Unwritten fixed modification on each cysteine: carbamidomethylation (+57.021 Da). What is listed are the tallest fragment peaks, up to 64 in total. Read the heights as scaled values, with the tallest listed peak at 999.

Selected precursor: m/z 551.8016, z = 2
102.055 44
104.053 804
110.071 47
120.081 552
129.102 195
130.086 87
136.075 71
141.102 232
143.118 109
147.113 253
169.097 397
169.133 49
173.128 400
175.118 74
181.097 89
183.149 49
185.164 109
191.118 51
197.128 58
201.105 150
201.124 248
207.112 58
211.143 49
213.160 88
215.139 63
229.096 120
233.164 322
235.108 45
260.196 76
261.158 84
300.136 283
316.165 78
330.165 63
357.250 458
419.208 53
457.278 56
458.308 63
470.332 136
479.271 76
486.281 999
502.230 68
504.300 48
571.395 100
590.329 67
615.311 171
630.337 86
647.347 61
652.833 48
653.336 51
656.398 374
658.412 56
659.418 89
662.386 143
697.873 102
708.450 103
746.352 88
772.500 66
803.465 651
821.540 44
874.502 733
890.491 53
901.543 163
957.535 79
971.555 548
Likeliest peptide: MPAFGELPLK - 0.99
Modified residues: none
Molecular formula: C52H83N11O13S
Calculated mass: 1101.5893 Da
Precursor mass error: -0.5 ppm
Share of listed intensity explained: 67%
Bonds covered: 8 of 9
Observed mass: 1101.589 Da
Residues the ladder does not order: G5-E6
Peak labels: 102.06 = E immonium, 104.05 = M immonium, 120.08 = F immonium, 129.10 = y1-H2O, 130.09 = y1-NH3, 141.10 = internal PA-CO, 147.11 = y1, 169.10 = internal PA, 183.15 = internal LP-CO, 201.11 = a2, 211.14 = internal LP, 260.20 = y2, 300.14 = b3, 316.17 = internal PAF, 357.25 = y3, 470.33 = y4, 486.28 = y9++, 502.23 = internal PAFGE, 615.31 = internal PAFGEL, 656.40 = y6, 746.35 = b7, 803.47 = y7, 874.50 = y8, 971.56 = y9
Looks chimeric with: FITNGDADIHLVLAR [z=3] - 175.12 = y1, 261.16 = b2, 458.31 = y4, 571.40 = y5, 708.45 = y6, 821.54 = y7

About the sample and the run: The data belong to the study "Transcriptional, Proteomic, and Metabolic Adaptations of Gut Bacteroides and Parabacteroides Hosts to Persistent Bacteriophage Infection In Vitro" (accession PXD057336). Digest: trypsin. Spectra were acquired by HCD fragmentation; the instrument was Orbitrap Exploris 480.